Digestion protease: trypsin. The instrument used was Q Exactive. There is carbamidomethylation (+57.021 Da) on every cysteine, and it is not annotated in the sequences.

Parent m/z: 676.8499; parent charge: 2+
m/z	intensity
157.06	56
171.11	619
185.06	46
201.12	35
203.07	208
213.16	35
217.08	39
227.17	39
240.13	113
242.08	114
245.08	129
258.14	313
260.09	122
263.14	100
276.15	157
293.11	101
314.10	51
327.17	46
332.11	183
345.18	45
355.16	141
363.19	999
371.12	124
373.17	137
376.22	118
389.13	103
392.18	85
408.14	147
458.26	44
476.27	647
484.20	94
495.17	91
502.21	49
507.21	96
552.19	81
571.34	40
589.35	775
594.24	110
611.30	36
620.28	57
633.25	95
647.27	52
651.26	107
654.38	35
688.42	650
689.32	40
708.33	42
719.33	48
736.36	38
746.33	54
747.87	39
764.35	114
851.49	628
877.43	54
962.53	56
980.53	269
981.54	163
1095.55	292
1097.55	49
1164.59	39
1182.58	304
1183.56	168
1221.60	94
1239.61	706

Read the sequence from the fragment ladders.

At charge 2+, a precursor m/z of 676.8499 gives a neutral mass of 1351.685 Da.

y ladder from the C-terminus, baseline water + proton = 19.018:
y2 276.15: +257.13 = a gap (could be A + W, or E + K, or R + T, in either order)
y3 363.19: +87.04 = S
y4 476.27: +113.08 = L/I
y5 589.35: +113.08 = L/I
y6 688.42: +99.07 = V
y7 851.49: +163.07 = Y
y8 980.53: +129.04 = E
y9 1095.55: +115.02 = D
y10 1182.58: +87.03 = S
y11 1239.61: +57.03 = G
Delta (MH+ - last y): 113.08 = L/I

b series, read from the N-terminus, beginning at a proton (1.007):
b2 171.11: +170.10 = a gap (could be A + V, or G + L/I, in either order)
b3 258.14: +87.03 = S
b4 373.17: +115.03 = D
b5 502.21: +129.04 = E
b7 764.35: +262.14 = a gap (could be V + Y, in either order)
b8 877.43: +113.08 = L/I

That gives LGSDEYVLLS(257.13 Da); these steps do not settle the rest. Mass does not tell L from I, so L stands for either.

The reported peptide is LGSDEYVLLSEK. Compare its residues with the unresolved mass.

Gap 257.13 -> EK (257.138)
Peptide mass: 1351.687 Da (calculated).

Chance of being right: 0.99
Interpreted peaks: 276.15 -> y2+ | 363.19 -> y3+ | 476.27 -> y4+ | 589.35 -> y5+ | 688.42 -> y6+ | 851.49 -> y7+ | 980.53 -> y8+ | 1095.55 -> y9+ | 1182.58 -> y10+ | 1239.61 -> y11+ | 171.11 -> b2+ | 258.14 -> b3+ | 373.17 -> b4+ | 502.21 -> b5+ | 764.35 -> b7+ | 877.43 -> b8+ | 345.18 -> y3-H2O+ | 458.26 -> y4-H2O+ | 571.34 -> y5-H2O+ | 1221.60 -> y11-H2O+ | 611.30 -> y11-H2O++ | 240.13 -> b3-H2O+ | 355.16 -> b4-H2O+ | 484.20 -> b5-H2O+ | 647.27 -> b6-H2O+ | 746.33 -> b7-H2O+ | 185.06 -> int(SD-H2O) | 201.12 -> int(LS) | 203.07 -> int(SD) | 213.16 -> int(VL) | 217.08 -> int(SE) | 227.17 -> int(LL) | 242.08 -> int(GSD-H2O) | 245.08 -> int(DE) | 260.09 -> int(GSD) | 263.14 -> int(YV) | 293.11 -> int(EY) | 314.10 -> int(SDE-H2O) | 332.11 -> int(SDE) | 376.22 -> int(YVL) | 389.13 -> int(GSDE) | 392.18 -> int(EYV) | 408.14 -> int(DEY) | 495.17 -> int(SDEY) | 507.21 -> int(DEYV)